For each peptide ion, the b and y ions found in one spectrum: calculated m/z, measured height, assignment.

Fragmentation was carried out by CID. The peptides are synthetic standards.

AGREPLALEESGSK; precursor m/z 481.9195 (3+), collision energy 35
• (143.087 1) b3++
• (147.113 1) y1
• (189.603 1) y4++
• (207.608 1) b4++
• (234.145 2) y2
• (254.124 1) y5++
• (256.135 2) b5++
• (285.167 3) b3
• (291.166 8) y3
• (312.677 33) b6++
• (318.645 3) y6++
• (348.195 59) b7++
• (375.187 60) y7++
• (378.198 14) y4
• (404.737 76) b8++
• (410.706 32) y8++
• (414.210 4) b4
• (467.248 1) y9++
• (469.259 45) b9++
• (507.241 46) y5
• (511.262 3) b5
• (515.774 2) y10++
• (533.780 10) b10++
• (577.296 5) b11++
• (580.296 1) y11++
• (624.346 35) b6
• (636.284 100) y6
• (649.323 4) b13++
• (658.346 1) y12++
• (686.857 1) y13++
• (695.383 58) b7
• (749.368 42) y7
• (808.468 8) b8
• (820.405 24) y8
• (933.489 1) y9
• (937.510 1) b9
• (1030.542 1) y10
• (1066.553 1) b10

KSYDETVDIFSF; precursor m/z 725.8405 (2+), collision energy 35
• (216.134 1) b2
• (253.118 36) y2
• (362.661 1) b6++
• (379.198 1) b3
• (400.187 36) y3
• (412.195 1) b7++
• (469.709 2) b8++
• (494.225 4) b4
• (513.271 5) y4
• (526.251 9) b9++
• (599.785 17) b10++
• (623.267 13) b5
• (628.298 18) y5
• (643.301 57) b11++
• (823.383 48) b7
• (828.414 8) y7
• (938.410 22) b8
• (957.456 2) y8
• (1051.494 100) b9
• (1072.483 2) y9
• (1198.563 79) b10
• (1235.547 1) y10
• (1285.595 12) b11
• (1322.579 1) y11

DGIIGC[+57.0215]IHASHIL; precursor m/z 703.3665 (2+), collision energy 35
• (245.186 2) y2
• (286.140 15) b3
• (339.190 1) y6++
• (382.245 4) y3
• (395.732 1) y7++
• (399.224 5) b4
• (456.245 2) b5
• (469.232 6) b9++
• (469.277 6) y4
• (475.747 2) y8++
• (504.258 12) y9++
• (540.314 9) y5
• (560.800 46) y10++
• (581.277 51) b11++
• (616.276 4) b6
• (617.342 6) y11++
• (637.819 100) b12++
• (645.853 26) y12++
• (677.373 21) y6
• (729.360 3) b7
• (790.457 8) y7
• (866.419 14) b8
• (937.456 10) b9
• (950.488 10) y8
• (1007.509 51) y9
• (1024.488 7) b10
• (1120.593 17) y10
• (1161.547 9) b11
• (1233.677 1) y11
• (1274.631 1) b12

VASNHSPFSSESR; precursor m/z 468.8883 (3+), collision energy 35
• (171.113 7) b2
• (175.119 1) y1
• (239.616 1) y4++
• (255.127 1) b5++
• (258.145 1) b3
• (262.151 8) y2
• (283.132 3) y5++
• (298.643 1) b6++
• (347.169 1) b7++
• (356.667 1) y6++
• (372.188 1) b4
• (391.194 5) y3
• (405.193 11) y7++
• (420.704 14) b8++
• (448.709 3) y8++
• (478.226 11) y4
• (509.247 1) b5
• (517.239 3) y9++
• (565.258 28) y5
• (572.257 3) b11++
• (574.260 2) y10++
• (596.279 3) b6
• (615.773 1) b12++
• (617.776 100) y11++
• (653.295 32) y12++
• (693.331 1) b7
• (712.326 2) y6
• (809.379 3) y7
• (840.400 2) b8
• (896.411 1) y8
• (927.432 1) b9
• (1014.464 1) b10
• (1033.470 1) y9

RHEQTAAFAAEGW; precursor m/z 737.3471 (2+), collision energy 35
• (205.097 1) y1
• (262.119 9) y2
• (294.167 4) b2
• (362.180 1) b6++
• (391.161 7) y3
• (397.699 6) b7++
• (423.210 3) b3
• (462.198 13) y4
• (471.233 17) b8++
• (506.752 58) b9++
• (533.235 17) y5
• (542.270 50) b10++
• (551.268 7) b4
• (606.791 100) b11++
• (635.302 68) b12++
• (652.316 7) b5
• (659.297 1) y12++
• (680.304 18) y6
• (723.353 17) b6
• (751.341 5) y7
• (794.390 44) b7
• (822.378 3) y8
• (923.426 4) y9
• (941.459 58) b8
• (1012.496 55) b9
• (1051.484 2) y10
• (1083.533 40) b10
• (1180.527 2) y11
• (1212.576 14) b11
• (1269.597 5) b12
• (1317.586 1) y12

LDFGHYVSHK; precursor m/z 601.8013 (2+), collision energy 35
• (229.118 2) b2
• (284.172 1) y2
• (317.171 1) y5++
• (371.204 7) y3
• (385.701 7) y6++
• (414.212 3) y7++
• (416.703 1) b7++
• (433.208 1) b4
• (460.219 1) b8++
• (470.272 8) y4
• (487.746 100) y8++
• (528.749 7) b9++
• (545.259 13) y9++
• (570.267 8) b5
• (633.336 12) y5
• (733.330 7) b6
• (770.394 7) y6
• (827.416 11) y7
• (832.399 12) b7
• (919.431 4) b8
• (974.484 5) y8
• (1056.490 11) b9
• (1089.511 1) y9

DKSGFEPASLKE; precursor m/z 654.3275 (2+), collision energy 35
• (244.129 14) b2
• (276.155 16) y2
• (331.161 7) b3
• (381.177 1) b7++
• (387.206 1) y7++
• (388.183 2) b4
• (389.239 7) y3
• (460.211 1) b9++
• (476.271 12) y4
• (489.251 1) y9++
• (516.753 1) b10++
• (532.767 2) y10++
• (535.251 13) b5
• (547.309 3) y5
• (580.801 13) b11++
• (596.814 87) y11++
• (644.361 59) y6
• (664.294 33) b6
• (761.346 2) b7
• (773.404 21) y7
• (832.384 14) b8
• (919.416 16) b9
• (920.472 17) y8
• (977.494 42) y9
• (1032.500 76) b10
• (1064.526 100) y10
• (1160.595 6) b11
• (1192.621 1) y11

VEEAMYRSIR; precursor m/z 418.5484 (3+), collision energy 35
• (175.119 1) y1
• (188.121 1) y3++
• (229.118 11) b2
• (266.172 1) y4++
• (288.203 1) y2
• (347.703 1) y5++
• (358.161 1) b3
• (375.235 1) y3
• (413.224 2) y6++
• (429.198 1) b4
• (440.205 1) b7++
• (448.742 9) y7++
• (483.721 1) b8++
• (513.263 100) y8++
• (531.336 1) y4
• (540.263 1) b9++
• (560.238 1) b5
• (577.785 39) y9++
• (694.399 1) y5
• (723.302 1) b6
• (879.403 1) b7

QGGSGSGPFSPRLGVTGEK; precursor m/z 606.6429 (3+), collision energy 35
• (186.087 1) b2
• (243.109 1) b3
• (267.150 1) y5++
• (276.155 1) y2
• (330.141 1) b4
• (333.177 1) y3
• (352.203 9) y7++
• (387.162 1) b5
• (430.253 1) y8++
• (434.225 2) y4
• (474.194 1) b6
• (478.780 27) y9++
• (522.296 38) y10++
• (531.216 1) b7
• (533.293 3) y5
• (558.265 5) b12++
• (590.314 5) y6
• (614.807 1) b13++
• (628.269 1) b8
• (644.356 44) y12++
• (672.867 100) y13++
• (692.852 1) b15++
• (703.398 1) y7
• (716.383 51) y14++
• (744.894 58) y15++
• (788.410 16) y16++
• (816.921 30) y17++
• (836.408 10) b18++
• (845.431 14) y18++
• (859.500 1) y8
• (862.369 1) b10
• (956.552 1) y9
• (959.422 1) b11
• (1043.584 1) y10
• (1115.523 1) b12
• (1190.653 1) y11
• (1285.628 1) b14
• (1542.766 1) b17

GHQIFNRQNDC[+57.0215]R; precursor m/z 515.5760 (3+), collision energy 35
• (168.078 1) y2++
• (175.119 1) y1
• (195.088 17) b2
• (282.613 1) y4++
• (292.153 1) b5++
• (323.146 7) b3
• (335.150 25) y2
• (346.643 1) y5++
• (349.174 1) b6++
• (427.225 1) b7++
• (436.230 4) b4
• (450.177 3) y3
• (481.715 3) y7++
• (491.254 1) b8++
• (548.276 2) b9++
• (555.249 14) y8++
• (564.219 1) y4
• (583.299 1) b5
• (605.789 22) b10++
• (611.791 35) y9++
• (675.820 100) y10++
• (685.805 1) b11++
• (692.278 1) y5
• (697.342 1) b6
• (744.350 1) y11++
• (848.379 1) y6
• (853.443 1) b7
• (962.422 1) y7
• (981.501 1) b8

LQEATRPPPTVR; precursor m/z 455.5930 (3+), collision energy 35
• (175.119 1) y1
• (236.648 1) y4++
• (242.150 20) b2
• (285.174 1) y5++
• (333.700 4) y6++
• (350.193 4) b6++
• (371.193 4) b3
• (375.235 1) y3
• (398.719 1) b7++
• (442.230 1) b4
• (447.246 3) b8++
• (462.275 4) y8++
• (472.288 1) y4
• (497.793 13) y9++
• (543.277 1) b5
• (546.296 1) b10++
• (562.315 100) y10++
• (569.341 1) y5
• (595.830 1) b11++
• (666.393 3) y6
• (699.378 1) b6
• (796.431 1) b7

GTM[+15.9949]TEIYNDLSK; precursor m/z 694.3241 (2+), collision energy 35
• (234.145 9) y2
• (306.112 4) b3
• (347.229 4) y3
• (370.185 2) y6++
• (407.159 5) b4
• (462.256 14) y4
• (491.248 2) y8++
• (536.202 28) b5
• (576.299 36) y5
• (615.290 49) y10++
• (649.286 35) b6
• (665.813 8) y11++
• (739.362 98) y6
• (812.349 15) b7
• (852.446 100) y7
• (926.392 5) b8
• (981.489 22) y8
• (1041.419 4) b9
• (1082.536 32) y9
• (1154.503 18) b10
• (1229.572 2) y10
• (1241.535 7) b11

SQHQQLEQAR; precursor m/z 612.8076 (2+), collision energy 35
• (175.119 4) y1
• (216.098 2) b2
• (246.156 4) y2
• (305.141 1) b5++
• (353.157 14) b3
• (372.704 1) y6++
• (374.215 14) y3
• (436.733 8) y7++
• (481.215 9) b4
• (503.257 18) y4
• (505.262 100) y8++
• (525.752 7) b9++
• (569.292 17) y9++
• (616.341 4) y5
• (722.358 10) b6
• (744.400 19) y6
• (851.401 2) b7
• (872.458 28) y7
• (979.459 2) b8
• (1009.517 11) y8
• (1050.496 9) b9